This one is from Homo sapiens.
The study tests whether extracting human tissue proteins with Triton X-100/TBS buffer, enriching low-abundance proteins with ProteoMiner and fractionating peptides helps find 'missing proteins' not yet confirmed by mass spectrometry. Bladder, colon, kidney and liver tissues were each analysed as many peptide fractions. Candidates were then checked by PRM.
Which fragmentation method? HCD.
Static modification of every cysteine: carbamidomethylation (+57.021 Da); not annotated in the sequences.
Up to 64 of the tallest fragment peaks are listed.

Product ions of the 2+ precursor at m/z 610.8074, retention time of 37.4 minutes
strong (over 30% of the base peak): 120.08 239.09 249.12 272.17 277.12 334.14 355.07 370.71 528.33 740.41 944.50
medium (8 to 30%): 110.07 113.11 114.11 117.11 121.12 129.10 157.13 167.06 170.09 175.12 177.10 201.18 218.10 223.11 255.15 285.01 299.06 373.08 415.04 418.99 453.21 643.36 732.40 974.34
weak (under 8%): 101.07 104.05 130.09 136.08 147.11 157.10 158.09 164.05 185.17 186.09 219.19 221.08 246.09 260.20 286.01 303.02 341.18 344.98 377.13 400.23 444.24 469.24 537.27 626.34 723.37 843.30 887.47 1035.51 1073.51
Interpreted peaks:
- y6+, 740.41
- y2+, 272.17
- imm(F), 120.08
- b3+, 334.14
- y4+, 528.33
- a2+, 249.12
- b2+, 277.12
- y6++, 370.71
- y8+, 944.50
- y1+, 175.12
- y5+, 643.36
- y2-NH3+, 255.15
- int. PDKQ, 469.24
- int. PDK, 341.18
- imm(Q), 101.07
- y3+, 400.23
- y6-NH3+, 723.37
- y7++, 444.24
- y7+, 887.47
- y1-NH3+, 158.09
- y9++, 537.27
Assignment: FEGFPDKQPR
P(correct): 99%
PTMs: none | Theoretical neutral mass: 1219.5986 Da | Error: +1.4 ppm | Intensity explained: 51% | Bonds covered: 9 of 9 | Source protein: Protein S100-A4 (S100A4, P26447) | Organism: Homo sapiens | Neutral mass: 1219.600 Da | Residues the ladder does not order: none